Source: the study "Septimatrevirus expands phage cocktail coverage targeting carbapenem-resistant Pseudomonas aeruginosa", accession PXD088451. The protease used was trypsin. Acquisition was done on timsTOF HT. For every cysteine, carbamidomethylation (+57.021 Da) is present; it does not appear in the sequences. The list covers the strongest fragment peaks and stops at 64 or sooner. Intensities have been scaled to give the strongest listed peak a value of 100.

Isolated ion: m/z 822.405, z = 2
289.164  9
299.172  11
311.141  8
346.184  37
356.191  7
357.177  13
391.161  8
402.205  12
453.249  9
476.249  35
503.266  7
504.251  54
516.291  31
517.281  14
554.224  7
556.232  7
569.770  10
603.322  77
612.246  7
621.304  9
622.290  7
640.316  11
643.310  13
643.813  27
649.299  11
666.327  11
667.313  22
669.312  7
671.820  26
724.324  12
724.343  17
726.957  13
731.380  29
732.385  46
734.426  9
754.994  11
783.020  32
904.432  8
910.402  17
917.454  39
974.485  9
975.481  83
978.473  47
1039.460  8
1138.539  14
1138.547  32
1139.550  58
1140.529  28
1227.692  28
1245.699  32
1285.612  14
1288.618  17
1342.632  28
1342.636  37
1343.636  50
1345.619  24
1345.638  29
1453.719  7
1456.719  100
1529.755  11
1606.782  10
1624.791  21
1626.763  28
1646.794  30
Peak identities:
* 289.164 = y2 +NR
* 346.184 = y3 +G
* 516.291 = y5 +GL
* 603.322 = y6 +S
* 731.380 = y7 +Q
* 978.473 = y9 +GW(+3.99)
* 1288.618 = y11 +FY
* 1345.619 = y12 +G
* 1529.755 = y14 +AI
* 299.172 = b3 +NAI
* 356.191 = b4 +G
* 503.266 = b5 +F
* 666.327 = b6 +Y
* 904.432 = y8-NH3
* 649.299 = b6-NH3
Hits:
- NAIGFYGW(+3.99)QSGLGNR	favoured, 75%
Precursor neutral mass: 1642.795 Da